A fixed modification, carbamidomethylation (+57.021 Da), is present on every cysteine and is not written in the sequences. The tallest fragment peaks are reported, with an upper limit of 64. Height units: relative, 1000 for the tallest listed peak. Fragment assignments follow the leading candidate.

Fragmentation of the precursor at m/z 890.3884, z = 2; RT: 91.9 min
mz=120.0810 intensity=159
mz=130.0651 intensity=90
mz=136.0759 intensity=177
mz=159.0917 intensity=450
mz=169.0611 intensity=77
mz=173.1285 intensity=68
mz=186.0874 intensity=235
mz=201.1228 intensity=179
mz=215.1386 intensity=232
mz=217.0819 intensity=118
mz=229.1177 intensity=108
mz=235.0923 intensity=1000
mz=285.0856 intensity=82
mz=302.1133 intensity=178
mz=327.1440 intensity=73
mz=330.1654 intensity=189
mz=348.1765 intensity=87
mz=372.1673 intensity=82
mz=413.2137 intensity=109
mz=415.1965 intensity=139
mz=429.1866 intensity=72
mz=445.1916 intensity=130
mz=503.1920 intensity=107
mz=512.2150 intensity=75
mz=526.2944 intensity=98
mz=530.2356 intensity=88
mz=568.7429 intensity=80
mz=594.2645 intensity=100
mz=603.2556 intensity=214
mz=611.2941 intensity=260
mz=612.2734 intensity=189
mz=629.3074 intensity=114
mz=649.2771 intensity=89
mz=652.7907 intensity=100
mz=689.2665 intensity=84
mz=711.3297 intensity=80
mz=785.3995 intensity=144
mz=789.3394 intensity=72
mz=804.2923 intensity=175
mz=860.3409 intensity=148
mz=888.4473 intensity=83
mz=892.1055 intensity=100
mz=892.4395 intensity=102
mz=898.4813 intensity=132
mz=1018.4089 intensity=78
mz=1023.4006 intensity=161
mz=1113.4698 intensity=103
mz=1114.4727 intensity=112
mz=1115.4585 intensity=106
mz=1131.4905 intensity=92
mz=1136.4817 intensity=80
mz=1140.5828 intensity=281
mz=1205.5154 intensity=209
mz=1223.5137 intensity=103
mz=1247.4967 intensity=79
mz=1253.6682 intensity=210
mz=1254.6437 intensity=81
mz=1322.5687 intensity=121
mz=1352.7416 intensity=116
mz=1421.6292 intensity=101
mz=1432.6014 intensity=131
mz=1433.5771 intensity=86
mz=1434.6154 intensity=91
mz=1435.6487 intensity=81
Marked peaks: 235.0923 y2 +TD | 348.1765 y3 +L | 649.2771 y5 +WD | 186.0874 b2 +GQ | 372.1673 b3 +W | 429.1866 b4 +G | 530.2356 b5 +T | 629.3074 b6 +V | 789.3394 b7 +C | 1018.4089 b9 +DN | 1131.4905 b10 +L | 1432.6014 b12 +WD | 217.0819 y2-H2O | 330.1654 y3-H2O | 445.1916 y4-H2O | 169.0611 b2-NH3 | 611.2941 b6-H2O | 612.2734 b6-NH3 | 1113.4698 b10-H2O | 1114.4727 b10-NH3 | 173.1285 TV-CO internal | 201.1228 TV internal | 215.1386 LT internal | 229.1177 DL internal | 302.1133 WD internal | 415.1965 LWD internal | 503.1920 CDNL internal | 159.0917 immonium W
Suggested sequence: GQWGTVCDNLWDLTD
Chance of being right: 0.99
Molecular formula: C77H110N20O27S | Mass error: +2.9 ppm | Matched intensity: 53% | Bond coverage: 10 of 14 | Protein: Galectin-3-binding protein (LGALS3BP, Q08380) | Position in protein: 43-57 | Observed mass: 1778.762 Da | Residues whose order the peaks leave open: G1-Q2, D8-N9, W11-D12, T14-D15

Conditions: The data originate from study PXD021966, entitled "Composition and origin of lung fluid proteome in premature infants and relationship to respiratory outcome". The sample derives from Homo sapiens. Experimental condition: material: tracheal aspirate; clinical group: intubated premature infant with lung injury. Digest: trypsin. Acquired on Q Exactive with HCD.